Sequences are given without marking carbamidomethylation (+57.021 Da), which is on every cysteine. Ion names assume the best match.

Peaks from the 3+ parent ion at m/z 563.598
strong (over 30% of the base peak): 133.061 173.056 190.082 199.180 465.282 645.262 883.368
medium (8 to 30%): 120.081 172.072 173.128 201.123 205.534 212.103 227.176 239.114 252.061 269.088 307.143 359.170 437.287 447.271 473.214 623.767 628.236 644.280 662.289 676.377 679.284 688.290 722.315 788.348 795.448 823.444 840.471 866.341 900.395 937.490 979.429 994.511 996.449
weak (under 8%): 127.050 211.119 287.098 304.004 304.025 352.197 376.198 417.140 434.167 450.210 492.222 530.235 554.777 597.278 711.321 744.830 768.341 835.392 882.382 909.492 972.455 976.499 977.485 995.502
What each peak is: {"y2": 307.143, "y4": 492.222, "y6": 722.315, "y7": 835.392, "y8": 972.455, "y10^2": 623.767, "y11^2": 688.290, "y12^2": 744.830, "y13^2": 788.348, "b2": 201.123, "y11-H2O^2": 679.284, "a2": 173.128}
Best match: LSLENCHLTEANCK
Assignment confidence: good, 90%
Modifications: only the fixed ones | Elemental formula: C68H113N21O25S2 | Intensity explained: 13% | Backbone bonds with an ion: 9 of 13 | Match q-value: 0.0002 | Protein's organism: Homo sapiens

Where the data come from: The material is from Homo sapiens. Single oocytes lysed in RapiGest, reduced with DTT, alkylated with iodoacetamide, digested with trypsin, desalted on StageTips; label-free LC-MS/MS on a Q Exactive HF. The enzyme used for digestion was trypsin. Spectra from Q Exactive HF, fragmentation method HCD.